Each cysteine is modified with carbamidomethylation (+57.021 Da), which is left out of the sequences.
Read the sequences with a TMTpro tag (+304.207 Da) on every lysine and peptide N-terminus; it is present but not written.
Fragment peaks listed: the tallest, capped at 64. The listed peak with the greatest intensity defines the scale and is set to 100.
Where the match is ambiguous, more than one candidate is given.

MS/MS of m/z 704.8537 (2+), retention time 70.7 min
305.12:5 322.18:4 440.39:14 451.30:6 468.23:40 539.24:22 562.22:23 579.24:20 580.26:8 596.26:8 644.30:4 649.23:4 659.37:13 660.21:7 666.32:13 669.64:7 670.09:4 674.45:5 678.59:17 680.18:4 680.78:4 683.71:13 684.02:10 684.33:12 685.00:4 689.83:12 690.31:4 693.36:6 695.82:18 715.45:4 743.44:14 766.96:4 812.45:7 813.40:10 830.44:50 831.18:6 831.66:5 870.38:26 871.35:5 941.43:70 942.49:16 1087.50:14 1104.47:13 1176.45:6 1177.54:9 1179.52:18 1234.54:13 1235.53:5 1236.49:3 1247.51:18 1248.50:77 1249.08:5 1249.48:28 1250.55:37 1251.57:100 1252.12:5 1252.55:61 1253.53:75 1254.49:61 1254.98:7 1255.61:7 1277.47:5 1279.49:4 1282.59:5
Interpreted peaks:
- y2-NH3, 305.12
- y2, 322.18
- a1, 440.39
- b1, 468.23
- b2, 539.24
- y4-NH3, 562.22
- y4, 579.24
- y4 iso1, 580.26
- b3, 596.26
- y5-NH3, 649.23
- y5, 666.32
- prec-H2O++, 695.82
- a4, 715.45
- b4, 743.44
- b5-H2O, 812.45
- y6, 813.40
- b5, 830.44
- y7, 870.38
- y7 iso1, 871.35
- y8, 941.43
- y8 iso1, 942.49
- b7, 1087.50
- b8, 1234.54
- b8 iso1, 1235.53
Peptide: YAGFSPCFR
Reliability: 99%
Mods: only the fixed ones; Formula: C59[13C]7H94N14[15N]2O16S; Calculated monoisotopic mass: 1407.6930 Da; Error: -0.1 ppm; Intensity explained: 37%; Bonds covered: 7 of 8; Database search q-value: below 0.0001; Protein match: Serine--tRNA ligase (serS, A0ABY3X2E1); Residues: 253-261; Taxon: Streptomyces formicae; Measured neutral mass: 1407.693 Da

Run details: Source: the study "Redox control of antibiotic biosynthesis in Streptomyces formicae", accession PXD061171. The material is from Streptomyces formicae. Sample details: material: whole-cell biomass; medium: SFM agar; time: 5 days growth. Enzymatic digestion was performed using trypsin. Mass spectrometer: Orbitrap Eclipse. Fragmentation method: CID. Fragment m/z values are accurate only to about 0.5.